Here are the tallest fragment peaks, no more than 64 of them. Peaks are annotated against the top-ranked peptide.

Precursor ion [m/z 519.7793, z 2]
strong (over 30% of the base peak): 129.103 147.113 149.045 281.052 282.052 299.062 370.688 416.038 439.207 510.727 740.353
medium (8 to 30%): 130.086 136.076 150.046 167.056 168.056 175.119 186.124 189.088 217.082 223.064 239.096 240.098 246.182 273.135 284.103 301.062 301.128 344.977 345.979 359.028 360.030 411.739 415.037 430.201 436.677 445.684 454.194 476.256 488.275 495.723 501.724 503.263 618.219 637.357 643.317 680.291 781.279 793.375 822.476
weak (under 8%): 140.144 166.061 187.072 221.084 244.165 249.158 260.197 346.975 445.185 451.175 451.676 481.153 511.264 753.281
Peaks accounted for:
m/z 147.113: y1 +K
m/z 246.182: y2 +V
m/z 637.357: y5 +DYI
m/z 822.476: y7 +GK
m/z 411.739: y7++
m/z 476.256: y8++ +E
m/z 217.082: b2 +SE
m/z 680.291: b6
m/z 793.375: b7 +I
m/z 129.103: y1-H2O
m/z 130.086: y1-NH3
m/z 189.088: a2
m/z 511.264: parent-NH3++
m/z 136.076: imm. Y
Interpretation: SEGKDYIVK
Confidence: confident
Molecular formula: C46H75N11O16; Calculated monoisotopic mass: 1037.5393 Da; Error: +4.5 ppm; Matched intensity: 24%; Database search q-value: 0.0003; Precursor neutral mass: 1037.544 Da; Residues whose order the peaks leave open: G3-K4, D5-Y6

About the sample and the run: The protein sample was treated with trypsin for digestion. The spectra come from LTQ Orbitrap Elite, and fragmentation was by HCD.